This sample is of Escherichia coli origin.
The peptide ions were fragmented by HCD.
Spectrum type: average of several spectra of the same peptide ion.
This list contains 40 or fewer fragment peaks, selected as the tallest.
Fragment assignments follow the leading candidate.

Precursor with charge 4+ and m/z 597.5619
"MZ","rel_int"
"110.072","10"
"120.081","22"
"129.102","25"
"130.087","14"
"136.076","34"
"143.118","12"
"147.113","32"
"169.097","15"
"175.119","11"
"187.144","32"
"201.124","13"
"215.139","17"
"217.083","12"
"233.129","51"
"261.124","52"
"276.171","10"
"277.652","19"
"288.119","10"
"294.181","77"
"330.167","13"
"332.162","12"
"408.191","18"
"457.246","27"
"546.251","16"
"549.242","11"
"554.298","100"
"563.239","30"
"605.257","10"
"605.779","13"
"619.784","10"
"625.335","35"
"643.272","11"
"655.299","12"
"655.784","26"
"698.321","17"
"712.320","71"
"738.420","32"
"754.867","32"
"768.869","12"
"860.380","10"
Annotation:
y4: 554.298
y2: 294.181
PY internal: 261.124
PY-CO internal: 233.129
y5: 625.335
Y immonium: 136.076
y1: 147.113
a2: 187.144
y6: 738.420
y3: 457.246
y1-H2O: 129.102
F immonium: 120.081
y4++: 277.652
PYF internal: 408.191
b2: 215.139
b5-H2O: 546.251
AP internal: 169.097
y1-NH3: 130.087
b3: 330.167
TD internal: 217.083
APY internal: 332.162
y2-H2O: 276.171
TDA internal: 288.119
Top hit: ITDAYAENPQIANLLLAPYFK with a sodium ion in place of a proton (+21.982 Da) (unlocalised)
Reliability: fairly confident, 90%
Other possibilities: none
Protein: 6-phosphogluconate dehydrogenase, decarboxylating (gnd, P00350)
Species: Escherichia coli